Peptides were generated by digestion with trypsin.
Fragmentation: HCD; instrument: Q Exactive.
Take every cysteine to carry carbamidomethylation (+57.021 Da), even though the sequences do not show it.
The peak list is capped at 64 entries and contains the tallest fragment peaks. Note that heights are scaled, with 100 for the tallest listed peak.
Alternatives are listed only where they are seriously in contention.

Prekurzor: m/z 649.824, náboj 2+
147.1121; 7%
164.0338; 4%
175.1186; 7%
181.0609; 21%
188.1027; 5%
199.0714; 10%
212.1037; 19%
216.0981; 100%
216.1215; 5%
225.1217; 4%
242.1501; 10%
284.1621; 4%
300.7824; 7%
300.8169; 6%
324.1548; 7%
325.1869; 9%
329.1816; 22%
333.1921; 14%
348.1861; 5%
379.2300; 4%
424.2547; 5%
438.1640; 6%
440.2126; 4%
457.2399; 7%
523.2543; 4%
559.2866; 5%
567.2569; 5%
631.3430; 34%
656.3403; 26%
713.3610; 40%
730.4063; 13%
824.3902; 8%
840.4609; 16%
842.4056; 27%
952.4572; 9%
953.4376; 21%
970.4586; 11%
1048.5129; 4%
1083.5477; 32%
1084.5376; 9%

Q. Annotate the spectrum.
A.
mz,ion
147.11,y1
188.10,a2
199.07,b2-NH3
216.10,b2
242.15,internal QL
324.15,internal PPE
329.18,b3
333.19,y2
440.21,b4-NH3
457.24,b4
559.29,y4
656.34,y5
713.36,y6
824.39,y7-H2O
842.41,y7
952.46,y8-H2O
953.44,y8-NH3
970.46,y8
1083.55,y9

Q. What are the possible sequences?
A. SQLQEGPPEWK [99%]

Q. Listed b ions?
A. b2, b3 and b4.

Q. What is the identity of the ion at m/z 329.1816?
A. That's b3 at m/z 329.1816, in other words the first 3 residues (SQL), charge 1+.